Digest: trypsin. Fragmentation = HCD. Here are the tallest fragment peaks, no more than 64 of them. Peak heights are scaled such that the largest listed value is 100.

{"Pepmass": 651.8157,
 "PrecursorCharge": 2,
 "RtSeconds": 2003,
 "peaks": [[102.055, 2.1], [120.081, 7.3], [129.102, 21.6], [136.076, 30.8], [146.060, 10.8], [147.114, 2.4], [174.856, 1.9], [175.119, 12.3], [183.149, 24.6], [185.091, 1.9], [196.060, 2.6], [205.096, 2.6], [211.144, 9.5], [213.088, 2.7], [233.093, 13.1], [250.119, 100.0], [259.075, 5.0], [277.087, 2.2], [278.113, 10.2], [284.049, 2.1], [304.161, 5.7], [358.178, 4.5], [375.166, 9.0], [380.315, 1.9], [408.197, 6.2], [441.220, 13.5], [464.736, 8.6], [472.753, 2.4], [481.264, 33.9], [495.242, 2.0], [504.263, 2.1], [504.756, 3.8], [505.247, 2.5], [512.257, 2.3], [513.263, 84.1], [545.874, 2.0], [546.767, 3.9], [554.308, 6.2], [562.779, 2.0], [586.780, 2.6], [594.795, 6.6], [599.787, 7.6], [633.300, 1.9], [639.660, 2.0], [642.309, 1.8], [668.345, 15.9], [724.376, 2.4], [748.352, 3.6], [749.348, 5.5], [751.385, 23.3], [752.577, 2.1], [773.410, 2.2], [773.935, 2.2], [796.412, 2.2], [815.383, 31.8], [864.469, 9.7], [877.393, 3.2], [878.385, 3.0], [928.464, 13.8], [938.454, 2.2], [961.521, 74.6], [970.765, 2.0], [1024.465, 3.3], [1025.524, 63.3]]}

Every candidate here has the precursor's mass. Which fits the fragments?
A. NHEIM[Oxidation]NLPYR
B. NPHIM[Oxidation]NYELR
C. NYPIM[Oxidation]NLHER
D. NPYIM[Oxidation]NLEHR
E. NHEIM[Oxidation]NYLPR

It is C, NYPIM[Oxidation]NLHER. The b and y ion matches total 2 for A, 2 for B, 14 for C, 10 for D and 2 for E.

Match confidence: 99%
Fragment matches: 102.055 = E immonium | 136.076 = Y immonium | 175.119 = y1 | 183.149 = PI-CO internal | 211.144 = PI internal | 250.119 = a2 | 278.113 = b2 | 304.161 = y2 | 358.178 = PIM[Oxidation] internal | 375.166 = b3 | 408.197 = y6(2+) | 441.220 = y3 | 464.736 = y7(2+) | 481.264 = y8-CH4SO(2+) | 504.263 = y8-H2O(2+) | 504.756 = y8-NH3(2+) | 513.263 = y8(2+) | 554.308 = y4 | 594.795 = y9(2+) | 668.345 = y5 | 751.385 = y6-CH4SO | 815.383 = y6 | 864.469 = y7-CH4SO | 928.464 = y7 | 961.521 = y8-CH4SO | 1025.524 = y8